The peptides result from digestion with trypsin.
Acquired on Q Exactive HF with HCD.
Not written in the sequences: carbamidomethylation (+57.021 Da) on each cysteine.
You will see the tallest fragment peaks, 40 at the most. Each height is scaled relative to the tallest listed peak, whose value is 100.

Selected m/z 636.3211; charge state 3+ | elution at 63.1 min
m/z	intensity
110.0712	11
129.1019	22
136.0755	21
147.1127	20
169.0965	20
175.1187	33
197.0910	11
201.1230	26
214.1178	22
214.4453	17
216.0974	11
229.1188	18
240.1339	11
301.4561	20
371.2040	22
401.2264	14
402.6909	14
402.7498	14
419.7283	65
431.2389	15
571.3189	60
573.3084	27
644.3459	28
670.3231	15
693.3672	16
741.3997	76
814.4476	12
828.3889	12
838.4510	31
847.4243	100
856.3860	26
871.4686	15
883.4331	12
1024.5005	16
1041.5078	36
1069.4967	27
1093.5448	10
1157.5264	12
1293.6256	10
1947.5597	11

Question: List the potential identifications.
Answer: VNPFRPGDGEPPAAAGAQR, probability 99%

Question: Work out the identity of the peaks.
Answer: 175.1187: y1 | 431.2389: y4 | 573.3084: y6 | 644.3459: y7 | 741.3997: y8 | 371.2040: y8^2 | 838.4510: y9 | 419.7283: y9^2 | 1024.5005: y11 | 1293.6256: y14 | 847.4243: y17^2 | 214.1178: b2 | 883.4331: b8 | 1069.4967: b10 | 197.0910: b2-NH3 | 1041.5078: a10 | 169.0965: internal PA | 240.1339: internal PAA | 401.2264: internal PFR